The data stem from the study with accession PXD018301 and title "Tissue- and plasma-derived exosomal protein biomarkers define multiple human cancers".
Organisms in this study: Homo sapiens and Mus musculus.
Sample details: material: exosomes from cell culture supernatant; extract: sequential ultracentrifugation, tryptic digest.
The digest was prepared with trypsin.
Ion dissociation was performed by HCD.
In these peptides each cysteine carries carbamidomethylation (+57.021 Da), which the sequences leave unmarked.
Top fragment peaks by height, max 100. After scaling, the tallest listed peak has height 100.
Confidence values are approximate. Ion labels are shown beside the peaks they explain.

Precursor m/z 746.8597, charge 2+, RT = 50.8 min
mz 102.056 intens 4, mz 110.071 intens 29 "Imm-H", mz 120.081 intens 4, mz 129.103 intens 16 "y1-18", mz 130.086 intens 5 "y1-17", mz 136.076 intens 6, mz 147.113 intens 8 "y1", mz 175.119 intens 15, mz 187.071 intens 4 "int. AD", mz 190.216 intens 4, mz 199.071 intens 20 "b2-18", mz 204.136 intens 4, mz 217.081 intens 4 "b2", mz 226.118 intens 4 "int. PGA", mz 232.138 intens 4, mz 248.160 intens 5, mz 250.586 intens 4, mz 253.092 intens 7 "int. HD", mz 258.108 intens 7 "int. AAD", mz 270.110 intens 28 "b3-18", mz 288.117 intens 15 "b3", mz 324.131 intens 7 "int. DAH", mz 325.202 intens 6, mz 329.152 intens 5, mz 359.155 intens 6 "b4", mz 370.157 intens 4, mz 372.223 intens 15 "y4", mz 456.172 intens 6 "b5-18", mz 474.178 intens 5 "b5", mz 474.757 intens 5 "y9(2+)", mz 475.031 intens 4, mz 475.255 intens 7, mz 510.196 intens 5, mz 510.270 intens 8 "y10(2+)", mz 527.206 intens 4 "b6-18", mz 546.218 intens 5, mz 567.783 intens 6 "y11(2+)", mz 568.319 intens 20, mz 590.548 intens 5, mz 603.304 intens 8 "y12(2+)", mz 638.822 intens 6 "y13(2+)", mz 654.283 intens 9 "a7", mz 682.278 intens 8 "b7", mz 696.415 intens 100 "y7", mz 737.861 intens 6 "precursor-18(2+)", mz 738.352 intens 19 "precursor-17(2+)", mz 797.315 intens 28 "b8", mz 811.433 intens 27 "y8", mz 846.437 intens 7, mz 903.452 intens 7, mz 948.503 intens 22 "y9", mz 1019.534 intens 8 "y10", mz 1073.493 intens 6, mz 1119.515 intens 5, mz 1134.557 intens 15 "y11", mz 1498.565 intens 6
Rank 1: DTAADAHDPARPGAK, probability 99%
PTMs: none; Elemental formula: C61H97N21O23; Share of listed intensity explained: 77%; Precursor neutral mass: 1491.705 Da; Specificity: one end was not made by the enzyme